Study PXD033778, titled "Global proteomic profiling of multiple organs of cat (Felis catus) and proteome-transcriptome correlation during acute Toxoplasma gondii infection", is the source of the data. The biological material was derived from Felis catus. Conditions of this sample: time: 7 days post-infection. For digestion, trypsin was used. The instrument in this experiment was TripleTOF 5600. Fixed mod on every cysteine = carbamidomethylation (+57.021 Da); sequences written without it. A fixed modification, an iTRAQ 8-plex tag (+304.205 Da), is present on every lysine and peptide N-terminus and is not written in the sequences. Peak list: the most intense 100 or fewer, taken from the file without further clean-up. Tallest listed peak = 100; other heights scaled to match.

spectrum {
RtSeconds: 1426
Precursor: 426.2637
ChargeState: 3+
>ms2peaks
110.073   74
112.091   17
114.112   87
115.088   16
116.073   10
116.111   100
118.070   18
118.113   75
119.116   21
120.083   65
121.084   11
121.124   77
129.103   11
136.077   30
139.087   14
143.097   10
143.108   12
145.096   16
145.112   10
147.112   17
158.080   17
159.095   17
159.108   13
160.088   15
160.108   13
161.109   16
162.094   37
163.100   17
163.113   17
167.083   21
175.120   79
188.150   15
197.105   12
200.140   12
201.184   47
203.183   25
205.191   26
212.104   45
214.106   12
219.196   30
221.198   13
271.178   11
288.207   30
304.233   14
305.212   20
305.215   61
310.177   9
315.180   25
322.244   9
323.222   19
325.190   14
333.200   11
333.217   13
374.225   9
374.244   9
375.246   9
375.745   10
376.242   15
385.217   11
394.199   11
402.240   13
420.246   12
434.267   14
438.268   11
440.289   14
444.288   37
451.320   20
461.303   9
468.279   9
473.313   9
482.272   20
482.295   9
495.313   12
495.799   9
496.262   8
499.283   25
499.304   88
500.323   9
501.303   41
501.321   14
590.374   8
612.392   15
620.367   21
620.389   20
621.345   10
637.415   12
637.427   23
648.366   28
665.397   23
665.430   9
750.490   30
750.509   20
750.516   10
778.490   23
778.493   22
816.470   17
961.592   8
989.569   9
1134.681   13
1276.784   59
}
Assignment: RGFIPNIR
Assignment confidence: near certain
PTMs: only the fixed ones | Formula: C51[13C]7H97N18[15N]O13 | Precursor mass error: -2.0 ppm | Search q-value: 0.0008
Assigned peaks:
  114.112 reporter ion
  116.111 reporter ion
  118.113 reporter ion
  119.116 reporter ion
  175.120 y1
  271.178 y2-NH3
  288.207 y2
  305.212 intact tag
  333.200 b3²⁺
  385.217 y3-NH3
  402.240 y3
  438.268 b5²⁺
  461.303 b1
  482.272 y4-NH3
  499.304 y4
  500.323 b2-H2O
  501.303 b2-NH3
  612.392 y5
  637.415 a3
  648.366 b3-NH3
  665.397 b3
  750.490 a4
  778.490 b4
  816.470 y7
  989.569 b6